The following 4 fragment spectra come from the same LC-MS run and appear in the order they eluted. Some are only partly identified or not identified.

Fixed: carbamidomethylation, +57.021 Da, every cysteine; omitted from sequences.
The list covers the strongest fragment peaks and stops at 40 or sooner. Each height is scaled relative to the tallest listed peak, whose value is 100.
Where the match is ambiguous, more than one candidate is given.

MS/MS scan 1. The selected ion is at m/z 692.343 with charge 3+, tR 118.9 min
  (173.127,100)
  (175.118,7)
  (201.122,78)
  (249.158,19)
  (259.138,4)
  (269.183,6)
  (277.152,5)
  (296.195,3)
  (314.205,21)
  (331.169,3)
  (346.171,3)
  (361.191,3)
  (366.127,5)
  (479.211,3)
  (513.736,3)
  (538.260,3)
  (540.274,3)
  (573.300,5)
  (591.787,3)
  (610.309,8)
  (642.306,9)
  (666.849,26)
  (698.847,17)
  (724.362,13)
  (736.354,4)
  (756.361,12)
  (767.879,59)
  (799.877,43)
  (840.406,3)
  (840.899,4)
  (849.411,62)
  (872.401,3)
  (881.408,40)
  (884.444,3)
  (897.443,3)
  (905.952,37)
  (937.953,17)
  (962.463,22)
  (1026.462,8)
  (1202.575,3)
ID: unknown
Neutral mass: 2074.007 Da

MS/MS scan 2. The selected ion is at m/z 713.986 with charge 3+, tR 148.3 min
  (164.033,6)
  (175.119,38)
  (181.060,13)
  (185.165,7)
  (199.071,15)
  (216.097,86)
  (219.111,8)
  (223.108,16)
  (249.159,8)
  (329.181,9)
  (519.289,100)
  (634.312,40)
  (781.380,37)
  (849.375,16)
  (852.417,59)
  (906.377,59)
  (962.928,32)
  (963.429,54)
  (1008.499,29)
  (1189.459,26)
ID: SQIDESSFTDGVAFDGSSIR plus a sodium ion in place of a proton (+21.982 Da), site not determined
Probability: 40%
Neutral mass: 2138.936 Da
Assigned peaks: 175.119 y1, 519.289 y5, 634.312 y6, 781.380 y7, 852.417 y8, 1008.499 y10, 906.377 y17^2, 962.928 y18^2, 216.097 b2, 329.181 b3, 1189.459 b11, 199.071 b2-NH3, 219.111 internal-AF, 963.429 y18^2 iso1

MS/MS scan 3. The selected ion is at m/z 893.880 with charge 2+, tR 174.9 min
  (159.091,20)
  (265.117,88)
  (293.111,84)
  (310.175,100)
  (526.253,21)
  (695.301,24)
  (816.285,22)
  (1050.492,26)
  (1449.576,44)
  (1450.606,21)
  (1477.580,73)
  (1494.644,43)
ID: YEEEWNQLFSEYK + a sodium ion in place of a proton (+21.982 Da) (site open)
Probability: 40%
Neutral mass: 1785.745 Da
Assigned peaks: 310.175 y2, 695.301 y5, 1050.492 y8, 1494.644 y11, 293.111 b2, 1477.580 b11, 265.117 a2, 159.091 imm(W)

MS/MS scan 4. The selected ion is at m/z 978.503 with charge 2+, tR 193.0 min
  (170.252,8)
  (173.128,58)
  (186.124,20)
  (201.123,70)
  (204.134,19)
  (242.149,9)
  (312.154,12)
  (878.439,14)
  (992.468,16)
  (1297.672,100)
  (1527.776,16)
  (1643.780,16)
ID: SLLDTEPVDLLIGNSYGK and a sodium ion in place of a proton (+21.982 Da), position not fixed by the fragments
Probability: 40%
Neutral mass: 1954.991 Da
Assigned peaks: 204.134 y2, 1297.672 y12, 1527.776 y14, 878.439 y16^2, 201.123 b2, 992.468 b9, 186.124 y2-H2O, 173.128 a2

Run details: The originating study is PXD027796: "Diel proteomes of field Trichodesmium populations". Field populations of the nitrogen-fixing cyanobacterium Trichodesmium were sampled over a diel cycle in the subtropical Atlantic to follow day-night oscillations of the proteome. Colonies were collected in biological triplicate at several time points, and the study asks how photosynthesis and nitrogen fixation can occur together during the day. Sample details: organism: Trichodesmium; material: colonies of mixed morphology; setting: open ocean surface, subtropical Atlantic; extract: SDS protein extract, tryptic digest. The proteins were cleaved with trypsin. The experiment used Q Exactive HF as its mass spectrometer.